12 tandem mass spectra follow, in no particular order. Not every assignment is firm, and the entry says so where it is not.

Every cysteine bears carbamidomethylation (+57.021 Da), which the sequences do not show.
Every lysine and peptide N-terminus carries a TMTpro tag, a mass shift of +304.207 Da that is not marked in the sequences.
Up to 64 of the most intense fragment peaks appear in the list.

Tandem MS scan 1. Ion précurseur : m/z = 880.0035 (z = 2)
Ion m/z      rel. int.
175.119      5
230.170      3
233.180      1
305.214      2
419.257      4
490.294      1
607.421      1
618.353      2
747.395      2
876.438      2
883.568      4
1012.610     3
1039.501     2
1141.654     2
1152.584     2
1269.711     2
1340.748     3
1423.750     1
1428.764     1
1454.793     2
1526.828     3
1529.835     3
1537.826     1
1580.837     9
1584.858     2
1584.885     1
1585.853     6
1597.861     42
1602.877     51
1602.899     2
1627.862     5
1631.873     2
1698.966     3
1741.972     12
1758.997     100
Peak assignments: 175.119 (y1 +R), 607.421 (y2 +K), 883.568 (y4 +YI), 1012.610 (y5 +E), 1141.654 (y6 +E), 1269.711 (y7 +Q), 1340.748 (y8 +A), 419.257 (b1 +N), 490.294 (b2 +A), 618.353 (b3 +Q), 747.395 (b4 +E), 876.438 (b5 +E), 1039.501 (b6 +Y), 1152.584 (b7 +I), 1584.885 (b8 +K), 1758.997 (prec), 305.214 (intact tag)
Best hit: NAQEEYIKR
Reliability: 0.90
Theoretical neutral mass: 1757.9921 Da
Precursor error: +0.2 ppm
Intensity explained: 48%
Protein match: Fructose-bisphosphate aldolase (ALDOA, A0A9F2MXU9)

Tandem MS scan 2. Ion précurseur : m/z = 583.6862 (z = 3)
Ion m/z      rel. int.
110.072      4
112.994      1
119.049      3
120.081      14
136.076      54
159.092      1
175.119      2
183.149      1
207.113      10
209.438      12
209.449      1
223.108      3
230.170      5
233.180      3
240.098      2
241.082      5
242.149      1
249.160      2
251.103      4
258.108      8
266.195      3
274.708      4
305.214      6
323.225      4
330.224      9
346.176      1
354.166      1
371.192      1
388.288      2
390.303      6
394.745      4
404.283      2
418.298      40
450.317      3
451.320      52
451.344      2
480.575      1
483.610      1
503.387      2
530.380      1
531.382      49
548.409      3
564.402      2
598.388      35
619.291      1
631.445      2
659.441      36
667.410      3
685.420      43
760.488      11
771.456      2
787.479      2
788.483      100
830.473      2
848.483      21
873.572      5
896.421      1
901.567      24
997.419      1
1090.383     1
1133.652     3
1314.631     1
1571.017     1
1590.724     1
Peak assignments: 451.320 (y1 +K), 598.388 (y2 +F), 685.420 (y3 +S), 848.483 (y4 +Y), 418.298 (b1 +L), 531.382 (b2 +L), 659.441 (b3 +Q), 788.483 (b4 +E), 901.567 (b5 +L), 667.410 (y3-H2O), 830.473 (y4-H2O), 771.456 (b4-NH3), 1133.652 (b7-H2O), 390.303 (a1), 503.387 (a2), 631.445 (a3), 760.488 (a4), 873.572 (a5), 223.108 (internal YS-CO), 240.098 (internal QE-H2O), 242.149 (internal LQ), 251.103 (internal YS), 258.108 (internal QE), 371.192 (internal LQE), 120.081 (imm(F)), 136.076 (imm(Y)), 305.214 (intact tag)
Best hit: LLQELYSFK
Reliability: 0.99
Theoretical neutral mass: 1748.0370 Da
Precursor error: -0.1 ppm
Intensity explained: 83%
Protein match: UPF0489 protein C5orf22 homolog (CUNH5orf22, A0A9F2R8E2)

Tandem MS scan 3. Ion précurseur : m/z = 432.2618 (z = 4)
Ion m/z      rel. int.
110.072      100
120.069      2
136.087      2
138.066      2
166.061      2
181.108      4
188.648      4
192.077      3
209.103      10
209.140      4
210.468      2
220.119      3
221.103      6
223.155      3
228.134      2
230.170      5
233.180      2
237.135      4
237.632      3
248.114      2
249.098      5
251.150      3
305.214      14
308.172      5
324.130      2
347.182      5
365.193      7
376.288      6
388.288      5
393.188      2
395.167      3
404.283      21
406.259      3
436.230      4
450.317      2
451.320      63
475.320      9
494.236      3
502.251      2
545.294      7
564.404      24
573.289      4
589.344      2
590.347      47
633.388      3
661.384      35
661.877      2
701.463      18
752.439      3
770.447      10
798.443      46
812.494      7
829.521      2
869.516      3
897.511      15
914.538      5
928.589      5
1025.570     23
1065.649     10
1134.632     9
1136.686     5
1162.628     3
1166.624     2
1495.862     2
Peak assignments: 451.320 (y1 +K), 564.404 (y2 +L), 701.463 (y3 +H), 829.521 (y4 +Q), 928.589 (y5 +V), 1065.649 (y6 +H), 1136.686 (y7 +A), 661.877 (y9^2+ +AD), 404.283 (b1 +V), 475.320 (b2 +A), 590.347 (b3 +D), 661.384 (b4 +A), 798.443 (b5 +H), 897.511 (b6 +V), 1025.570 (b7 +Q), 1162.628 (b8 +H), 812.494 (y4-NH3), 376.288 (a1), 633.388 (a4), 770.447 (a5), 869.516 (a6), 1134.632 (a8), 181.108 (internal AH-CO), 209.103 (internal AH), 209.140 (internal HV-CO), 223.155 (internal HL-CO), 228.134 (internal VQ), 237.135 (internal HV), 251.150 (internal HL), 308.172 (internal AHV), 324.130 (internal DAH), 365.193 (internal HVQ), 395.167 (internal ADAH), 436.230 (internal AHVQ), 502.251 (internal HVQH), 110.072 (imm(H)), 305.214 (intact tag)
Best hit: VADAHVQHLK
Reliability: 0.99
Theoretical neutral mass: 1725.0183 Da
Precursor error: -0.1 ppm
Intensity explained: 86%
Protein match: Histidine-rich glycoprotein (LOC112542593, A0A9F5JE70)

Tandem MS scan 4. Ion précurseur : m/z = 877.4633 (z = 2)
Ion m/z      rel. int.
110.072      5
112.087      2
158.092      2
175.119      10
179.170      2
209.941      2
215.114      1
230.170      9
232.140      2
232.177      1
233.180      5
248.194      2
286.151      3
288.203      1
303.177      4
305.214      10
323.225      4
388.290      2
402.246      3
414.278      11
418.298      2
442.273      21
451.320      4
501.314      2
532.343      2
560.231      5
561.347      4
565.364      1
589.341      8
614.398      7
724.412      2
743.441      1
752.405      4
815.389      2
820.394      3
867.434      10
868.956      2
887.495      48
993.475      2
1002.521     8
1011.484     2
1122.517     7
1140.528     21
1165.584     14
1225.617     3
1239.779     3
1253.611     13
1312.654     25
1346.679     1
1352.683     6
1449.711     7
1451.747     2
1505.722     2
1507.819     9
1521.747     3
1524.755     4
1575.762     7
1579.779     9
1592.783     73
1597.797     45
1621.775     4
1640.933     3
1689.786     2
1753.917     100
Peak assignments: 175.119 (y1 +R), 232.140 (y2 +G), 303.177 (y3 +A), 402.246 (y4 +V), 501.314 (y5 +V), 614.398 (y6 +I), 743.441 (y7 +E), 887.495 (y9 +GS), 1002.521 (y10 +D), 1165.584 (y11 +Y), 1312.654 (y12 +F), 442.273 (b1 +H), 589.341 (b2 +F), 752.405 (b3 +Y), 867.434 (b4 +D), 1011.484 (b6 +GS), 1140.528 (b7 +E), 1253.611 (b8 +I), 1352.683 (b9 +V), 1451.747 (b10 +V), 158.092 (y1-NH3), 215.114 (y2-NH3), 286.151 (y3-NH3), 993.475 (b6-H2O), 1122.517 (b7-H2O), 414.278 (a1), 561.347 (a2), 724.412 (a3), 1225.617 (a8), 868.956 (prec-NH3^2+), 1753.917 (prec), 110.072 (imm(H)), 112.087 (imm(R-NH3)), 305.214 (intact tag)
Best hit: HFYDGSEIVVAGR
Reliability: 0.99
Theoretical neutral mass: 1752.9120 Da
Precursor error: +0.0 ppm
Intensity explained: 62%
Protein match: Inter-alpha-trypsin inhibitor heavy chain H3 (LOC103062259, A0A9F2RDP0)

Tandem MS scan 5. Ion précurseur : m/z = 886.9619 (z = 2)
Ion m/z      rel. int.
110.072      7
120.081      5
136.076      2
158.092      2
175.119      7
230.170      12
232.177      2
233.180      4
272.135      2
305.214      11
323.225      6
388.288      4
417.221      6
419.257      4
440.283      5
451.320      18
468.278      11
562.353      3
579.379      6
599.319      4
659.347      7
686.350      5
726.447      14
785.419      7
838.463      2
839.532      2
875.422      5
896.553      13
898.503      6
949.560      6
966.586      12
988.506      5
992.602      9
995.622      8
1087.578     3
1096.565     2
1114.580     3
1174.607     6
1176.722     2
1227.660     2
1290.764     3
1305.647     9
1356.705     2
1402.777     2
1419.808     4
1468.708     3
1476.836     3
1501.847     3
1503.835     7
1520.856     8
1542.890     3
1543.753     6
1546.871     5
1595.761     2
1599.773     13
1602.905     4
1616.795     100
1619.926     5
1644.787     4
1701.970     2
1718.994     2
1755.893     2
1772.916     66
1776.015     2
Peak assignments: 175.119 (y1 +R), 417.221 (y3 +QN), 659.347 (y5 +LE), 875.422 (y7 +SE), 988.506 (y8 +I), 1087.578 (y9 +V), 1174.607 (y10 +S), 1305.647 (y11 +M), 468.278 (b1 +Y), 599.319 (b2 +M), 686.350 (b3 +S), 785.419 (b4 +V), 898.503 (b5 +I), 1114.580 (b7 +SE), 1227.660 (b8 +L), 1356.705 (b9 +E), 158.092 (y1-NH3), 272.135 (y2-NH3), 1096.565 (b7-H2O), 440.283 (a1), 1772.916 (prec), 136.076 (imm(Y)), 305.214 (intact tag)
Best hit: YMSVISELEQNR
Reliability: 0.99
Theoretical neutral mass: 1771.9099 Da
Precursor error: -0.4 ppm
Intensity explained: 36%
Protein match: ATP synthase mitochondrial F1 complex assembly factor 1 (ATPAF1, A0A9F2R4A2)

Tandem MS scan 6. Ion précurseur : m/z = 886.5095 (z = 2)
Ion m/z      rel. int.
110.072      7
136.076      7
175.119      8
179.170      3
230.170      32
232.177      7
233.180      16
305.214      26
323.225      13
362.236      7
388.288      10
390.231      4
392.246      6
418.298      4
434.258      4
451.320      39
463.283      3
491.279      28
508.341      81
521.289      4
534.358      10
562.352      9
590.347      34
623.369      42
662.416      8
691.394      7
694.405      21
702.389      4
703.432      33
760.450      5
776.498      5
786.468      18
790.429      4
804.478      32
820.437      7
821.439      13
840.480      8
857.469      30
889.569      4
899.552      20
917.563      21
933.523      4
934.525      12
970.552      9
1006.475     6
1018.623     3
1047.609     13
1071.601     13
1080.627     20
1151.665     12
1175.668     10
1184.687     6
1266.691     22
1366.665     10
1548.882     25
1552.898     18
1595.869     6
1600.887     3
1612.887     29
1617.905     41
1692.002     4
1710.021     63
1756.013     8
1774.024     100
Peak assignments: 451.320 (y1 +K), 392.246 (b1 +S), 521.289 (b2 +E), 691.394 (b4 +GL), 820.437 (b5 +E), 933.523 (b6 +I), 534.358 (y2-CH4SO), 662.416 (y3-CH4SO), 305.214 (intact tag)
Best hit: SEGLEILQM(ox)K
Reliability: 0.90
Theoretical neutral mass: 1771.0047 Da
Precursor error: -0.1 ppm
Intensity explained: 10%
Protein match: LOW QUALITY PROTEIN: coiled-coil domain-containing protein 141 (CCDC141, A0A9F2N2T5)

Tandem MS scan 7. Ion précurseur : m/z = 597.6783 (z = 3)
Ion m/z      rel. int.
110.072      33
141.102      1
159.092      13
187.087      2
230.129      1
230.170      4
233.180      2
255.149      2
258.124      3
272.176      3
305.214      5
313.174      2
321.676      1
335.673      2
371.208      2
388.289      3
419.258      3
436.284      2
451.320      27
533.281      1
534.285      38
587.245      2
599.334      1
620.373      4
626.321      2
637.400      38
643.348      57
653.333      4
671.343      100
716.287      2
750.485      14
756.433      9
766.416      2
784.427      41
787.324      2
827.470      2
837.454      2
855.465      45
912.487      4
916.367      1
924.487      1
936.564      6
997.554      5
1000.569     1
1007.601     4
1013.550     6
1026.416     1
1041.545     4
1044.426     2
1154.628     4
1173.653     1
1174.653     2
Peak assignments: 451.320 (y1 +K), 637.400 (y2 +W), 750.485 (y3 +L), 936.564 (y4 +W), 1007.601 (y5 +A), 419.258 (b1 +N), 534.285 (b2 +D), 671.343 (b3 +H), 784.427 (b4 +L), 855.465 (b5 +A), 1041.545 (b6 +W), 1154.628 (b7 +L), 620.373 (y2-NH3), 653.333 (b3-H2O), 766.416 (b4-H2O), 837.454 (b5-H2O), 643.348 (a3), 756.433 (a4), 827.470 (a5), 1013.550 (a6), 230.129 (internal AW-CO), 258.124 (internal AW), 371.208 (internal LAW), 110.072 (imm(H)), 159.092 (imm(W)), 305.214 (intact tag)
Best hit: NDHLAWLWK
Reliability: 0.99
Theoretical neutral mass: 1790.0125 Da
Precursor error: +0.3 ppm
Intensity explained: 90%
Protein match: Hyaluronidase (HYAL2, A0A9F2N980)

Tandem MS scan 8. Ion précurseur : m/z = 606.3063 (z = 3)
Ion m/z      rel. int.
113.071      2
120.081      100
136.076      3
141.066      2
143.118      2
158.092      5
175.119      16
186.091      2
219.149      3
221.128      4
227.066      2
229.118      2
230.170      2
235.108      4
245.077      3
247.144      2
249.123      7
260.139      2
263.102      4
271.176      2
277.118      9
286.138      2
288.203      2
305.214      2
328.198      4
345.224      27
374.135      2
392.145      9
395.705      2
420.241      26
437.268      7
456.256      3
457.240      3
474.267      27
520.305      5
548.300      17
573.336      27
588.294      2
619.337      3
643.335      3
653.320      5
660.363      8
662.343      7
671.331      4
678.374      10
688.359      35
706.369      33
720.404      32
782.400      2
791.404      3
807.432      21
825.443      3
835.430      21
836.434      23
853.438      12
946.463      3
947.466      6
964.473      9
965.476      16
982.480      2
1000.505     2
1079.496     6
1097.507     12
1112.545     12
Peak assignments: 175.119 (y1 +R), 288.203 (y2 +L), 345.224 (y3 +G), 474.267 (y4 +E), 573.336 (y5 +V), 720.404 (y6 +F), 835.430 (y7 +D), 964.473 (y8 +E), 420.241 (b1 +D), 548.300 (b2 +Q), 706.369 (b4 +GT), 853.438 (b5 +F), 982.480 (b6 +E), 1097.507 (b7 +D), 158.092 (y1-NH3), 271.176 (y2-NH3), 328.198 (y3-NH3), 456.256 (y4-H2O), 457.240 (y4-NH3), 946.463 (y8-H2O), 588.294 (b3-NH3), 688.359 (b4-H2O), 1079.496 (b7-H2O), 520.305 (a2), 678.374 (a4), 825.443 (a5), 219.149 (internal FV-CO), 221.128 (internal TF-CO), 227.066 (internal ED-H2O), 229.118 (internal VE), 235.108 (internal DF-CO), 245.077 (internal ED), 247.144 (internal FV), 249.123 (internal TF), 263.102 (internal DF), 277.118 (internal FE), 286.138 (internal VEG), 374.135 (internal FED-H2O), 392.145 (internal FED), 120.081 (imm(F)), 305.214 (intact tag)
Best hit: DQGTFEDFVEGLR
Reliability: 0.99
Theoretical neutral mass: 1815.8964 Da
Precursor error: +0.4 ppm
Intensity explained: 78%
Protein match: Calglandulin (MYL4, A0A9F2NPL7)

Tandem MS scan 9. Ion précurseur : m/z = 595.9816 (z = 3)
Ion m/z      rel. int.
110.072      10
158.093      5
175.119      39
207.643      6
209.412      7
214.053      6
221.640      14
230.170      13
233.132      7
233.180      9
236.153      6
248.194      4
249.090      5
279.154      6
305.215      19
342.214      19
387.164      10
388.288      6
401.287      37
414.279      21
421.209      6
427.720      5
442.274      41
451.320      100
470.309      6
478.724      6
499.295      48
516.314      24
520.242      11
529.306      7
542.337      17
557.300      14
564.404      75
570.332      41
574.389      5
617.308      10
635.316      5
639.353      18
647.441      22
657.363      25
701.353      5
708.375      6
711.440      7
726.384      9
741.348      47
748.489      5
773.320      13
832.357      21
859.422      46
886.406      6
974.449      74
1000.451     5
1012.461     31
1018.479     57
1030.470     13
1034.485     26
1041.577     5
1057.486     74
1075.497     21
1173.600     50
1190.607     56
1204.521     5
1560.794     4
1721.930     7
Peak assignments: 451.320 (y1 +K), 564.404 (y2 +L), 711.440 (y3 +M(ox)), 442.274 (b1 +H), 221.640 (b1^2+), 499.295 (b2 +G), 570.332 (b3 +A), 657.363 (b4 +S), 859.422 (b6 +SD), 974.449 (b7 +D), 1075.497 (b8 +T), 647.441 (y3-CH4SO), 748.489 (y4-CH4SO), 635.316 (y9-H2O^2+), 639.353 (b4-H2O), 726.384 (b5-H2O), 421.209 (b6-H2O^2+), 478.724 (b7-H2O^2+), 1057.486 (b8-H2O), 1204.521 (b9-H2O), 414.279 (a1), 542.337 (a3), 249.090 (internal TM(ox)), 110.072 (imm(H)), 305.215 (intact tag)
Best hit: HGASSDDTM(ox)LK
Reliability: 0.99
Theoretical neutral mass: 1784.9224 Da
Precursor error: +0.3 ppm
Intensity explained: 54%
Protein match: Ubiquitin carboxyl-terminal hydrolase (UCHL1, A0A9F5MSV6)

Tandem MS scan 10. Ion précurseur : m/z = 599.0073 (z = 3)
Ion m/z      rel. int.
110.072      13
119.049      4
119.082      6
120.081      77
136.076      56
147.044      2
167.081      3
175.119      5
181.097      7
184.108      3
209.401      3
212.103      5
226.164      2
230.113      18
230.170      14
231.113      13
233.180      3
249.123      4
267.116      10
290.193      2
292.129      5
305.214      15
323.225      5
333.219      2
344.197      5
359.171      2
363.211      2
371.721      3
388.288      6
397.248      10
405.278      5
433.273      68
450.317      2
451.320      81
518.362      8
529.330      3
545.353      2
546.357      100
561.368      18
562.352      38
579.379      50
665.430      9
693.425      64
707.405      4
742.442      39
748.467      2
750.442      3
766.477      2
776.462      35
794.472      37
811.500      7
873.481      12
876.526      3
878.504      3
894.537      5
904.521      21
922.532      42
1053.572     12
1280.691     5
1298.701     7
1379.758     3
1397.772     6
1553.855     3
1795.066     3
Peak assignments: 451.320 (y1 +K), 226.164 (y1^2+), 579.379 (y2 +Q), 290.193 (y2^2+), 742.442 (y3 +Y), 371.721 (y3^2+), 873.481 (y4 +M), 433.273 (b1 +Q), 546.357 (b2 +L), 693.425 (b3 +F), 794.472 (b4 +T), 922.532 (b5 +Q), 1053.572 (b6 +M), 561.368 (y2-H2O), 562.352 (y2-NH3), 363.211 (y3-NH3^2+), 529.330 (b2-NH3), 776.462 (b4-H2O), 904.521 (b5-H2O), 405.278 (a1), 518.362 (a2), 665.430 (a3), 766.477 (a4), 894.537 (a5), 212.103 (internal TQ-H2O), 230.113 (internal TQ), 231.113 (internal FT-H2O), 249.123 (internal FT), 292.129 (internal YQ), 120.081 (imm(F)), 136.076 (imm(Y)), 305.214 (intact tag)
Best hit: QLFTQMYQK
Reliability: 0.99
Theoretical neutral mass: 1793.9995 Da
Precursor error: +0.3 ppm
Intensity explained: 85%
Protein match: Annexin (ANXA7, A0A9F2REH5)

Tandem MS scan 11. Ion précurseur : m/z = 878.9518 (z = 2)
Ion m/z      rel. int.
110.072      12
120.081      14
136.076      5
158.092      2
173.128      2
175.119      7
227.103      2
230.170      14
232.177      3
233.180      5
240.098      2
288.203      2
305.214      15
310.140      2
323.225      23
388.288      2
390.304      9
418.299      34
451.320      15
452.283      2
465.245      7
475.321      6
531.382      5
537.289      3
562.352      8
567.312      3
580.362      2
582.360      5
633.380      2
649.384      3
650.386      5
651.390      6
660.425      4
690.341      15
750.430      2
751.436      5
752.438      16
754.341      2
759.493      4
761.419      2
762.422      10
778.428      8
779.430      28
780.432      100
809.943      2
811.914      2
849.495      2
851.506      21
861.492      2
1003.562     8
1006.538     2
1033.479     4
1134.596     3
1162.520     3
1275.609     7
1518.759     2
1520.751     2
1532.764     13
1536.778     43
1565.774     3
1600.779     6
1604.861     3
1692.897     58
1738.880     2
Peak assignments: 175.119 (y1 +R), 754.341 (y6), 418.299 (b1 +L), 531.382 (b2 +I), 660.425 (b3 +E), 759.493 (b4 +V), 1003.562 (b6 +ED), 1134.596 (b7 +M), 158.092 (y1-NH3), 690.341 (y6-CH4SO), 1033.479 (y9-CH4SO), 1162.520 (y10-CH4SO), 1275.609 (y11-CH4SO), 390.304 (a1), 305.214 (intact tag)
Best hit: LIEVEDMM(ox)LMGR
Reliability: 0.50
Also possible: LIEVEDMMLM(ox)GR (0.35); LIEVEDM(ox)MLMGR (0.05)
Protein match: Smoothelin-like protein 2 (SMTNL2, A0A9F2PL82)

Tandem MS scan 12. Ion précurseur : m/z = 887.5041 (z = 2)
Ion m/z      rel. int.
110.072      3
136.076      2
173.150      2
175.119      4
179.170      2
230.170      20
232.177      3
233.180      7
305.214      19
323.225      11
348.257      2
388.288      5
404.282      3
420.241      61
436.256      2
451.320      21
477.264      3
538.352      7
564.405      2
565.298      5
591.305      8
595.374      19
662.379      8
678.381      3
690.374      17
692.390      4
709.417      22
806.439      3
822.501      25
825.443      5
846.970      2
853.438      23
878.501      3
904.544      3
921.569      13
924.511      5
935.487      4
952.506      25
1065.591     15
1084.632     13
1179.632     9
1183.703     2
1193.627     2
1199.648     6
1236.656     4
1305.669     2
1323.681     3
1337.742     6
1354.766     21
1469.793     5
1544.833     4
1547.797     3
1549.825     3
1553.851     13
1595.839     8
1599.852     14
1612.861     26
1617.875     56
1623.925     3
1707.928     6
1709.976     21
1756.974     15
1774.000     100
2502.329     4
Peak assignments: 451.320 (y1 +K), 538.352 (y2 +S), 822.501 (y5 +ANV), 1354.766 (y10), 420.241 (b1 +D), 477.264 (b2 +G), 952.506 (b6), 1236.656 (b9 +ANV), 1323.681 (b10 +S), 1337.742 (y10-NH3), 935.487 (b6-NH3), 1305.669 (b10-H2O), 924.511 (a6), 878.501 (prec-H2O^2+), 1774.000 (prec), 305.214 (intact tag)
Best hit: DGSFQIANVSK
Reliability: 0.65

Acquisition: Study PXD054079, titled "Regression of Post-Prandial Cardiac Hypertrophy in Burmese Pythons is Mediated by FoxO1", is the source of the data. Species: Python bivittatus. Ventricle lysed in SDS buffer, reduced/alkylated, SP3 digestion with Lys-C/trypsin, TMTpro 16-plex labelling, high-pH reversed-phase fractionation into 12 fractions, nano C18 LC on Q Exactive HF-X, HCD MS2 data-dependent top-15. The protease here was trypsin. The mass spectrometer used for acquisition was Q Exactive HF-X. Peaks come from MaxQuant's processed lists, in which most multiply charged fragments are given as 1+.